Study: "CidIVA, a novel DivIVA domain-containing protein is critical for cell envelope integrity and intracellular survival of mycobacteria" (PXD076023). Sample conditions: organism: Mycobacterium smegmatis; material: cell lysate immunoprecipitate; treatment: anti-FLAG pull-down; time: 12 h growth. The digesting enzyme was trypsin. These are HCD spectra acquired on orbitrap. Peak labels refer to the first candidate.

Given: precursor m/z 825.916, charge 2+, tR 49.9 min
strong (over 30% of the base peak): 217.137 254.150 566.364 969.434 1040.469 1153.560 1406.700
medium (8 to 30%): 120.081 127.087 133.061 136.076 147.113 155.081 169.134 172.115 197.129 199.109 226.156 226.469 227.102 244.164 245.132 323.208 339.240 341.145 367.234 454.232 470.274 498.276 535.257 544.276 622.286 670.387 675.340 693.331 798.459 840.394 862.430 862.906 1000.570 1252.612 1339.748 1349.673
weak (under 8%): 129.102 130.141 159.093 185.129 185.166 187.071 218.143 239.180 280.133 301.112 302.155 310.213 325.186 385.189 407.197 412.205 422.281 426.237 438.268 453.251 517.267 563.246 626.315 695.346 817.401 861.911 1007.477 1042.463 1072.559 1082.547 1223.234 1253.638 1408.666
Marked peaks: imm F 120.081, GP-CO internal 127.087, y1-H2O 129.102, y1 147.113, GP internal 155.081, PV-CO internal 169.134, IA internal 185.129, PV internal 197.129, a2 217.137, a2 isotope 218.143, b2 245.132, GPV internal 254.150, b3 302.155, PVI internal 310.213, IGPV internal 367.234, y3 407.197, b5 498.276, y4 535.257, y5 622.286, y12 2+ 675.340, y6 693.331, y13-NH3 2+ 695.346, parent-NH3 2+ 817.401, y7 840.394, y8 969.434, y9 1040.469, y10 1153.560, y11 1252.612, y12 1349.673, y13 1406.700
Rank 1: MIGPVIAEFASQEMK
Confidence in the match: 0.99
Modifications: none
Formula: C73H119N17O22S2
Monoisotopic mass: 1649.8157 Da
Bonds covered: 12 of 14
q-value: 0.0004
Neutral mass: 1649.817 Da
Order taken from the database: M1-I2, E13-M14